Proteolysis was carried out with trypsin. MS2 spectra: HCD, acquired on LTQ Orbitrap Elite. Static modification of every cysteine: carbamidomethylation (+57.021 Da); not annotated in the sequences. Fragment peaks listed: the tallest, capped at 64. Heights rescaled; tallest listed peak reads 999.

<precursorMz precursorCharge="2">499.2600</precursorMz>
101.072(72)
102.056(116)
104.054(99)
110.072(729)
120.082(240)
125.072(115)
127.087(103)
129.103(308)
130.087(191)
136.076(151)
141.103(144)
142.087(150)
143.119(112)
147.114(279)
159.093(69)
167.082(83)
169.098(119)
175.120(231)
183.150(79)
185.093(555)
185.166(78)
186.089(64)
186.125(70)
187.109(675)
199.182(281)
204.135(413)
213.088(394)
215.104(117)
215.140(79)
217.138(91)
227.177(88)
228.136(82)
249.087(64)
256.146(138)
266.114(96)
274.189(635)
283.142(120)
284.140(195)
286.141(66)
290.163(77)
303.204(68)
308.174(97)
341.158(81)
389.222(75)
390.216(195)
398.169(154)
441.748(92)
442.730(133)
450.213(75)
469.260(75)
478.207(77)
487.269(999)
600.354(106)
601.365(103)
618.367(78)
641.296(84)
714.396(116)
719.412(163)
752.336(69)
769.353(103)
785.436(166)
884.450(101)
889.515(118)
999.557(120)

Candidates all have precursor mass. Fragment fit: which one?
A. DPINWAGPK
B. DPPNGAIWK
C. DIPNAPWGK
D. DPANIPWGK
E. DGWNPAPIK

Option D.

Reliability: 99%
Marked peaks: y1 +K at 147.114, y2 +G at 204.135, y3 +W at 390.216, y4 +P at 487.269, y5 +I at 600.354, y6 +N at 714.396, y7 +A at 785.436, y8++ +P at 441.748, b2 +DP at 213.088, b4 +AN at 398.169, y1-H2O at 129.103, y1-NH3 at 130.087, y2-H2O at 186.125, y2-NH3 at 187.109, y4-H2O at 469.260, b3-H2O at 266.114, a2 at 185.093, internal-PA-CO at 141.103, internal-PA at 169.098, internal-AN at 186.089, internal-NI at 228.136, internal-PW-CO at 256.146, internal-PAN at 283.142, internal-PW at 284.140, imm(W) at 159.093